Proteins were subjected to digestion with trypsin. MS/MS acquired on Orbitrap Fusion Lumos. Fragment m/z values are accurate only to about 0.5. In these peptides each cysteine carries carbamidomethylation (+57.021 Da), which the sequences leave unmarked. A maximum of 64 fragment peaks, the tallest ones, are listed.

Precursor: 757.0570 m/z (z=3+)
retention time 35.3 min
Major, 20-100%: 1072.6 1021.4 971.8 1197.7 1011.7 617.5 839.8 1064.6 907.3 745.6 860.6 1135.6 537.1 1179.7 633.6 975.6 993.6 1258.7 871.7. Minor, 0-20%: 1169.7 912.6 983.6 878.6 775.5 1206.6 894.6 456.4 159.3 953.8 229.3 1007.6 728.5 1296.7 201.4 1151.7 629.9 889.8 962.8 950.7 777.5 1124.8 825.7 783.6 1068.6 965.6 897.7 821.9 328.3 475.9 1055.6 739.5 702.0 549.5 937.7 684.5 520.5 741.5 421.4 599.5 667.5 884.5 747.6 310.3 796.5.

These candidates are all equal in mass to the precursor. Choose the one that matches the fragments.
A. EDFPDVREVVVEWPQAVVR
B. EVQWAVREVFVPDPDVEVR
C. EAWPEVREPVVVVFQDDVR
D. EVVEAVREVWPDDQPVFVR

D

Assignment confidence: very strong, 99%
Assigned peaks:
* 159.3 = Imm-W
* 229.3 = b(2) or b(4)^2
* 310.3 = b(3)-18
* 328.3 = b(3)
* 421.4 = y(3)
* 520.5 = y(4)
* 537.1 = y(9)^2
* 617.5 = y(5)
* 629.9 = y(10)^2
* 728.5 = y(6)-17
* 745.6 = y(6)
* 783.6 = b(7)
* 821.9 = y(13)^2
* 860.6 = y(7)
* 871.7 = y(14)^2
* 884.5 = a(8)
* 894.6 = b(8)-18
* 907.3 = y(15)^2
* 912.6 = b(8)
* 962.8 = y(16)-18^2
* 971.8 = y(16)^2
* 975.6 = y(8)
* 993.6 = b(9)-18
* 1011.7 = b(9)
* 1021.4 = y(17)^2
* 1055.6 = y(9)-17
* 1072.6 = y(9)
* 1179.7 = b(10)-18
* 1197.7 = b(10)
* 1258.7 = y(10)